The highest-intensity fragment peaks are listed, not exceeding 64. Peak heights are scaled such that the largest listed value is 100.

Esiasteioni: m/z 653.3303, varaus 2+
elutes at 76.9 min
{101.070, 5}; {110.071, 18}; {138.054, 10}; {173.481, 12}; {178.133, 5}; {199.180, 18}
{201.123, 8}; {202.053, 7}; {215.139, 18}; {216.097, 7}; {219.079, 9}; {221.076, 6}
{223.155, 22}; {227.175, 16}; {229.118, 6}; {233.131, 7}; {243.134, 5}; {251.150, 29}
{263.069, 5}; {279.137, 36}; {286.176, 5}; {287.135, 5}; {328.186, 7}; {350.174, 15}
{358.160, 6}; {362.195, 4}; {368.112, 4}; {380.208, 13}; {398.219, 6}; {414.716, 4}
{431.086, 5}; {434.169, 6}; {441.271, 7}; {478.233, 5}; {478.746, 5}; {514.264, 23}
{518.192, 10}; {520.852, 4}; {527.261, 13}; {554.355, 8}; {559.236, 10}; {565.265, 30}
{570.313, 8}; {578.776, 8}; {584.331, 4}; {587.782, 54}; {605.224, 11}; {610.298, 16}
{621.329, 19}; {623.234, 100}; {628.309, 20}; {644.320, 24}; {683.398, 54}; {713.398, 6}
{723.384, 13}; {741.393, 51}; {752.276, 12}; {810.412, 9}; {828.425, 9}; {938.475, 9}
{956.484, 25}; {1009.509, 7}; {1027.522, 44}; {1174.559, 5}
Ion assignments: 101.070: immonium Q | 110.071: immonium H | 201.123: int IS | 215.139: y2-CH4SO | 216.097: int SQ | 219.079: int AM[+15.9949] | 223.155: a2 | 251.150: b2 | 279.137: y2 | 286.176: y3-CH4SO | 287.135: int SQA | 350.174: y3 | 362.195: b6-H2O²⁺ | 380.208: b3-H2O | 398.219: b3 | 414.716: b7²⁺ | 434.169: int SQAM[+15.9949] | 478.233: y4 | 478.746: b8²⁺ | 514.264: b9²⁺ | 527.261: b4 | 565.265: y5 | 578.776: b10-H2O²⁺ | 587.782: b10²⁺ | 610.298: b5-H2O | 621.329: parent-CH4SO²⁺ | 628.309: b5 | 644.320: parent-H2O²⁺ | 713.398: a6 | 723.384: b6-H2O | 741.393: b6 | 810.412: b7-H2O | 828.425: b7 | 938.475: b8-H2O | 956.484: b8 | 1009.509: b9-H2O | 1027.522: b9 | 1174.559: b10
First choice: HLFETISQAM[+15.9949]L
How sure: almost certain, 99%
Cleavages seen: 9 of 10; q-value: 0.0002; From protein: Proteasome subunit beta type-3 (PSMB3, P49720); Position in protein: 162-172; Taxon: Homo sapiens; Order taken from the database: H1-L2
Another precursor seems to contribute: ILVDLEPGTM[+15.9949]DS/2 at m/z 653.32, with 221.076: y2 | 227.175: b2 | 368.112: y3 | 441.271: b4 | 554.355: b5 | 623.234: y6 | 683.398: b6 | 752.276: y7

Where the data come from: The sample was obtained from Homo sapiens. Sample details: run type: fraction series; strain: SK-N-MC expressing HLA-A*02:01; material: cells; health: Ewing sarcoma; treatment: interferon gamma; dose: 100 IU/mL; time: 24 h; extract: HLA class I peptides (bb7.2 immunoprecipitation); fraction: 2. The samples were not digested with a protease. Acquisition: HCD on Orbitrap Fusion.